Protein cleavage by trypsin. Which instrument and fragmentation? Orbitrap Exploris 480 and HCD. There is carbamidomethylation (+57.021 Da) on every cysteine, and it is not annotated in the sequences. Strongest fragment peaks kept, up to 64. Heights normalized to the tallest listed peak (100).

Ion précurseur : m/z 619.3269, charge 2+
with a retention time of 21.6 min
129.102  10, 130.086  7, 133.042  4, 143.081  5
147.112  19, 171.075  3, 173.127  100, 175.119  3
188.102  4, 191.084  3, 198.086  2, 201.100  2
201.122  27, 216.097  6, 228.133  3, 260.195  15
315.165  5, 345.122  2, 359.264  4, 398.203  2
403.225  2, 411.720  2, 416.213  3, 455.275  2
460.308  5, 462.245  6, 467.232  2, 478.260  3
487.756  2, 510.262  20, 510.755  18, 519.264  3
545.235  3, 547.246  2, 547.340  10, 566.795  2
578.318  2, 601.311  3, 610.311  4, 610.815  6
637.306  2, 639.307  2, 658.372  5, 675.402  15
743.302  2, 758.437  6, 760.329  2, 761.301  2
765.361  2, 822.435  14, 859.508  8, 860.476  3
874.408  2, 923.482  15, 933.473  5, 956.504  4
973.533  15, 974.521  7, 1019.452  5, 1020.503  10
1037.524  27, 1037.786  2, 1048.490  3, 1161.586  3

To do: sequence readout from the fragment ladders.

The neutral mass calculated from the precursor m/z 619.3269 and charge 2+ is 1236.639 Da.

y series | from C-terminus | start H2O + H+ (19.018):
y1 147.112: +128.094 = K
y2 260.195: +113.083 = L/I
y3 359.264: +99.069 = V
y4 460.308: +101.044 = T
y5 547.340: +87.032 = S
y6 675.402: +128.062 = Q
y7 822.435: +147.033 = M(+15.99)
y8 923.482: +101.047 = T
y9 1037.524: +114.042 = N
From the last y ion up to MH+: 200.12 = a gap (could be L/I + S, or T + V, in either order)

The b series goes from the N-terminus, and its starting value is a proton (1.007):
b2 201.122: +200.115 = a gap (could be L/I + S, or T + V, in either order)
b3 315.165: +114.043 = N
b4 416.213: +101.048 = T

Reading, N- to C-terminus: [gap 200.115]NTM[+15.9949]QSTVLK (unresolved stretches are given as masses). Leu and Ile weigh the same, so both are written L.

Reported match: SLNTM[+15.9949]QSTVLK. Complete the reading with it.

200.115: SL, 200.116 by calculation
Calculated mass 1236.638 Da; observed 1236.639 Da.

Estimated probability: 99%
Peak annotations: [(147.112, "y1"), (260.195, "y2"), (359.264, "y3"), (460.308, "y4"), (547.340, "y5"), (675.402, "y6"), (822.435, "y7"), (411.720, "y7++"), (923.482, "y8"), (462.245, "y8++"), (1037.524, "y9"), (519.264, "y9++"), (201.122, "b2"), (315.165, "b3"), (416.213, "b4"), (129.102, "y1-H2O"), (130.086, "y1-NH3"), (658.372, "y6-NH3"), (758.437, "y7-CH4SO"), (973.533, "y9-CH4SO"), (1020.503, "y9-NH3"), (510.262, "y9-H2O++"), (510.755, "y9-NH3++"), (398.203, "b4-H2O"), (545.235, "b5-H2O"), (760.329, "b7-H2O"), (173.127, "a2"), (610.815, "prec-NH3++"), (188.102, "internal NT-CO"), (198.086, "internal NT-H2O"), (216.097, "internal NT"), (228.133, "internal LN")]